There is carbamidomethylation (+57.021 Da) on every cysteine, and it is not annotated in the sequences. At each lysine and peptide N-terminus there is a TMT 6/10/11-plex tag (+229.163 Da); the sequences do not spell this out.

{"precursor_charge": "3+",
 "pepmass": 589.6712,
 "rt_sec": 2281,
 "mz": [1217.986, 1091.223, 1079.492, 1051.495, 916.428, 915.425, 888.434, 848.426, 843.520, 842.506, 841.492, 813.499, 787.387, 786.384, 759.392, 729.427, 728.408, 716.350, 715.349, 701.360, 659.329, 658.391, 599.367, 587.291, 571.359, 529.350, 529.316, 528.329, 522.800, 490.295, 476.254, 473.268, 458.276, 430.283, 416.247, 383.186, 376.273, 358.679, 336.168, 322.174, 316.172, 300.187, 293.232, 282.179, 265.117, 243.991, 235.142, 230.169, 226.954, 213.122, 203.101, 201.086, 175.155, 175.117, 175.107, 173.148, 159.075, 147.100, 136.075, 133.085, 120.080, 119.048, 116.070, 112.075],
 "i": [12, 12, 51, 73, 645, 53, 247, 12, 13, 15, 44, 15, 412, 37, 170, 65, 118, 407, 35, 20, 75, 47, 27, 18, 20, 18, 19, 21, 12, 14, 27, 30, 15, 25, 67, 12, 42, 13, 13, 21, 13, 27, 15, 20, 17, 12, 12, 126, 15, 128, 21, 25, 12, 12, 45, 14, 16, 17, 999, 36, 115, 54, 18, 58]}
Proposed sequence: ANLAELVSELVSVPP
Confidence: 0.90
Mods: only the fixed ones
Chemical formula: C77[13C]4H136N17[15N]O25
Theoretical neutral mass: 1766.0029 Da
Precursor error: -6.3 ppm
Share of listed intensity explained: 10%
Cleavages seen: 6 of 14
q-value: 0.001
Observed mass: 1765.992 Da
Assigned peaks:
- y1, 116.070
- y2, 213.122
- tag ion, 230.169
- b3, 528.329
- b4, 599.367
- b5, 728.408
- a6, 813.499
- b6, 841.492

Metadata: Protease for the digest: trypsin. Fragmentation method: HCD.